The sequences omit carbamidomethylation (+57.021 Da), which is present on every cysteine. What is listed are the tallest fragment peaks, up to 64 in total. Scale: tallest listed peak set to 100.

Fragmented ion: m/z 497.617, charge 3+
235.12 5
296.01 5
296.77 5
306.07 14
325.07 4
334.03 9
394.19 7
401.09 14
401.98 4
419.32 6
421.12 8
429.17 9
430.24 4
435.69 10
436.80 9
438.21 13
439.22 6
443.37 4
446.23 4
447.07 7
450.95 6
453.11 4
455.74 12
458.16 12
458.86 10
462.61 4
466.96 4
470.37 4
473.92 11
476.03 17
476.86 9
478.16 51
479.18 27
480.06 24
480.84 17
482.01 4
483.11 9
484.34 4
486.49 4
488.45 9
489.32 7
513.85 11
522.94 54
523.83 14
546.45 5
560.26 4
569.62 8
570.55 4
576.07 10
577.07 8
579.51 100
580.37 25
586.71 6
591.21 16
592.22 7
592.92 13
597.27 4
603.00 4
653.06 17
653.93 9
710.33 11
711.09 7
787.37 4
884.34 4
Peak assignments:
y_3+ +FVR: 421.12
y_4+ +G: 478.16
y_5+ +L: 591.21
y_7+ +PV: 787.37
y_7++: 394.19
y_8++ +K: 458.16
y_9++ +E: 522.94
y_10++ +L: 579.51
y_11++ +F: 653.06
y_11+++: 435.69
y_12++ +N[+0.9840]: 710.33
b_3+ +AN[+0.9840]F: 334.03
b_4+ +L: 447.07
b_5+ +E: 576.07
b_7++ +KP: 401.09
y_9-H2O++: 513.85
b_4-H2O+: 429.17
a_3+ or y_8+++: 306.07
y_5+ 13C: 592.22
Top hit: AN[+0.9840]FLEKPVLGFVR - 98%
Modifications: deamidation on N2
Intensity explained: 50%
Backbone bonds with an ion: 10 of 12
Neutral mass: 1489.829 Da
Order taken from the database: F11-R13

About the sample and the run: Digestion enzyme: trypsin. Fragmentation was done with CID. Expect fragment mass errors of up to 0.5 m/z.